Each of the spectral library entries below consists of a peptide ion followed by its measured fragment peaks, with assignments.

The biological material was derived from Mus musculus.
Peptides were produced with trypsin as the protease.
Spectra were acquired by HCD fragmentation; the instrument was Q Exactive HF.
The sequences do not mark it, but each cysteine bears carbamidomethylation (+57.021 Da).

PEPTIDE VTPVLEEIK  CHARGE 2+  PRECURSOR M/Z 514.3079
(110.072, 219)
(115.087, 70)
(120.081, 999)
(128.107, 183)
(129.066, 34)
(129.103, 528) <y1-H2O>
(130.087, 179) <y1-NH3>
(133.043, 43)
(136.076, 123)
(147.113, 222) <y1>
(158.093, 63)
(165.103, 345)
(167.082, 38)
(169.134, 330)
(173.129, 280) <a2>
(175.119, 240)
(183.113, 53) <b2-H2O>
(185.092, 45)
(191.118, 85)
(195.076, 35)
(197.129, 194)
(199.181, 76)
(201.124, 110) <b2>
(203.118, 57)
(215.139, 96)
(217.083, 41)
(223.155, 39)
(226.119, 230)
(227.103, 53)
(227.176, 43)
(242.149, 34)
(243.134, 105)
(244.129, 70)
(244.166, 72)
(246.128, 102)
(255.145, 57)
(260.197, 106) <y2>
(272.172, 61)
(274.122, 61)
(275.208, 108)
(280.112, 43)
(303.309, 44)
(308.107, 107)
(310.213, 50)
(337.151, 35)
(371.229, 56) <y3-H2O>
(372.177, 94)
(390.236, 38)
(439.256, 61)
(441.270, 47)
(485.297, 35)
(518.283, 78) <y4>
(568.299, 110)
(584.364, 51)
(606.310, 57)
(607.313, 86)
(631.367, 193) <y5>
(719.394, 74)
(720.399, 123)
(730.436, 93) <y6>
(767.453, 58)
(784.479, 62)
(827.485, 118) <y7>
(880.427, 51)
Chance of being right: 0.99

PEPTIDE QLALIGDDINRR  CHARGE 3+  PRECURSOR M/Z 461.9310
(110.072, 109)
(120.081, 379)
(129.066, 93)
(129.103, 999)
(130.050, 163)
(130.087, 359)
(136.076, 233)
(147.113, 657)
(155.082, 84)
(156.077, 112)
(157.134, 258)
(173.092, 159)
(173.129, 972)
(175.072, 351)
(175.119, 391) <y1>
(183.113, 140)
(185.056, 97)
(185.129, 153)
(187.072, 151)
(196.145, 742)
(197.129, 286)
(199.181, 234)
(201.087, 108)
(201.124, 321)
(203.066, 164)
(214.155, 150) <a2>
(217.082, 196)
(219.149, 92)
(224.140, 151) <b2-H2O>
(240.134, 173)
(245.077, 99)
(246.182, 109)
(248.161, 110)
(258.145, 677)
(270.145, 102)
(276.156, 611)
(278.154, 537)
(279.677, 317) <y4(2+)>
(295.177, 111) <b3-H2O>
(298.140, 224)
(312.156, 239)
(330.166, 199)
(337.191, 315) <y5(2+)>
(341.018, 169)
(344.146, 79)
(359.029, 282)
(376.118, 113)
(389.186, 153)
(391.183, 109)
(408.261, 92) <b4-H2O>
(423.215, 260) <y7(2+)>
(428.237, 153) <y3-NH3>
(429.090, 86)
(476.273, 81)
(479.758, 204) <y8(2+)>
(494.229, 497)
(505.278, 108)
(536.299, 148) <y9(2+)>
(571.818, 249) <y10(2+)>
(607.313, 710)
(656.346, 93) <y5-NH3>
(720.398, 124)
(722.360, 189)
(828.397, 223) <y7-NH3>
Chance of being right: 0.99

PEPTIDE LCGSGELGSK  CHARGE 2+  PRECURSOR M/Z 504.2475
(110.072, 83)
(112.087, 26)
(113.071, 31)
(115.087, 30)
(116.071, 39)
(120.081, 62)
(127.051, 29)
(129.103, 519) <y1-H2O>
(130.087, 156) <y1-NH3>
(131.118, 252)
(133.043, 61) <imm. C(cam)>
(136.076, 73)
(147.113, 294) <y1>
(149.045, 81)
(157.109, 28)
(157.134, 81)
(158.093, 79)
(175.119, 617)
(178.054, 69)
(181.061, 29)
(183.113, 78)
(187.072, 61)
(187.144, 39)
(199.108, 35)
(201.123, 54)
(210.026, 33)
(213.087, 27)
(216.135, 45) <y2-H2O>
(217.082, 92)
(218.060, 29)
(222.124, 35)
(226.119, 27)
(234.145, 58) <y2>
(240.135, 94)
(244.166, 50)
(245.077, 185)
(246.127, 34) <a2>
(257.096, 60)
(258.145, 95) <y5-H2O(2+)>
(260.197, 208)
(273.120, 95)
(276.156, 60)
(281.051, 47)
(288.203, 111)
(290.146, 999)
(291.166, 168) <y3>
(299.062, 78)
(300.155, 27) <internal GEL>
(331.125, 31) <internal GSGE>
(358.161, 25)
(370.137, 29)
(371.229, 37)
(387.188, 27) <internal SGEL>
(388.148, 56)
(404.251, 160) <y4>
(416.037, 29)
(486.257, 36)
(487.216, 37)
(488.247, 28)
(590.317, 61) <y6>
(677.347, 65) <y7>
(716.358, 33) <y8-H2O>
(734.369, 303) <y8>
(894.399, 97) <y9>
Chance of being right: 0.99